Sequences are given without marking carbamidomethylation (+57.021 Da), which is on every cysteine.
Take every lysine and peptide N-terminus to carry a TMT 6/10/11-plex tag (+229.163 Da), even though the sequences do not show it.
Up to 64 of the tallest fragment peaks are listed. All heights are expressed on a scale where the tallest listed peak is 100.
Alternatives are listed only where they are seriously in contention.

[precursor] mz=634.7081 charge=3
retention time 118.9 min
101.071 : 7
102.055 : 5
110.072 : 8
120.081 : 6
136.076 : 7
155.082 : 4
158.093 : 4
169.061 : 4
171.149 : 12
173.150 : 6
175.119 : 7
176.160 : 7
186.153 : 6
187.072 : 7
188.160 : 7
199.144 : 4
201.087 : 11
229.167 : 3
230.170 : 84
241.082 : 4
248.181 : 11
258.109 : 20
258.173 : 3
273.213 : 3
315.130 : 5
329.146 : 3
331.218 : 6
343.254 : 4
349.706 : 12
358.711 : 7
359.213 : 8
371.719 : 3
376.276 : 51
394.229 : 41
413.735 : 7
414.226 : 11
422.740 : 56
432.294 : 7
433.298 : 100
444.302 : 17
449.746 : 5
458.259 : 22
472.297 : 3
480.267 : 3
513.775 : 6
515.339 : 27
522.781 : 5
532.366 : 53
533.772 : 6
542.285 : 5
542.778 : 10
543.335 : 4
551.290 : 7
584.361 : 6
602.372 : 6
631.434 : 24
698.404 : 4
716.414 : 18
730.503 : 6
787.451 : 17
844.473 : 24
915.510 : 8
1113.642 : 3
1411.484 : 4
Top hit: TIASNAGAEGAVVVGK, confident
Mods: only the fixed ones
Formula: C77[13C]8H146N20[15N]2O26
Mass error: +1.9 ppm
Bonds covered: 13 of 15
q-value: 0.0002
Protein match: Heat shock protein 60 (EMIHUDRAFT_459873, R1D6F2)
Protein's organism: Emiliania huxleyi
Peaks accounted for: 102.055 is imm. E, 169.061 is internal-EG-H2O, 171.149 is internal-VV-CO, 187.072 is internal-EG, 199.144 is internal-VV, 201.087 is internal-AE, 230.170 is whole tag, 258.109 is internal-GAE, 258.173 is y3-NH3 2+, 315.130 is internal-GAEG, 329.146 is internal-AGAE, 331.218 is b1, 376.276 is y1, 433.298 is y2, 444.302 is b2, 515.339 is b3, 532.366 is y3, 584.361 is b4-H2O, 602.372 is b4, 631.434 is y4, 698.404 is b5-H2O, 716.414 is b5, 730.503 is y5, 787.451 is b6, 844.473 is b7, 915.510 is b8

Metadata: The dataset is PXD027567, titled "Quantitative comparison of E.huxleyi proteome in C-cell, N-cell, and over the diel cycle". Organism: Emiliania huxleyi. The peptides come from proteins digested with trypsin. Acquisition: HCD on Q Exactive HF.